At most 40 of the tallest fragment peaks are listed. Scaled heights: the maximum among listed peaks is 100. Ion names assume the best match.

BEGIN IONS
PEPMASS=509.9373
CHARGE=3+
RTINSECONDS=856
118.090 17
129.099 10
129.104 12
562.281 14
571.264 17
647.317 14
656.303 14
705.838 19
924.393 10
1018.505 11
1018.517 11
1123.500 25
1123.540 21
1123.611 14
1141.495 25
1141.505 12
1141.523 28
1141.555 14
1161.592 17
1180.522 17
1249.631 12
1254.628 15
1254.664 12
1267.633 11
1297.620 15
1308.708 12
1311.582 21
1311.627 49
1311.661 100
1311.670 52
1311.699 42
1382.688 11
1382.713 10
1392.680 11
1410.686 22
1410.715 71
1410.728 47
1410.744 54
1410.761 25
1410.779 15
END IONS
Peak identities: 118.090 -> y1 +V, 1141.523 -> b11, 571.264 -> b11 2+, 1254.628 -> b12 +I, 1311.627 -> b13 +G, 656.303 -> b13 2+, 1410.715 -> b14 +V, 705.838 -> b14 2+, 1123.540 -> b11-H2O, 562.281 -> b11-H2O 2+, 647.317 -> b13-H2O 2+, 1392.680 -> b14-H2O, 1382.688 -> a14
First choice: AKMLGHSADETIGVV
Reliability: probable, 90%
Theoretical neutral mass: 1526.7763 Da
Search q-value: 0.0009
Neutral mass: 1526.790 Da
Order taken from the database: A1-T11

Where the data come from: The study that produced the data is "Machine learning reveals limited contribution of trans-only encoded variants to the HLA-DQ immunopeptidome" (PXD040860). Species of origin: Homo sapiens. Recorded for this sample: run type: fraction series; strain: IHW09063; material: HLA-homozygous B lymphoblastoid cells; medium: RPMI with 15% fetal bovine serum and sodium pyruvate; extract: HLA-DQ-bound peptides (SPVL3 antibody affinity eluate); fraction: RP-HPLC fraction 20. The peptides were measured without protease digestion. Instrument | TripleTOF 5600.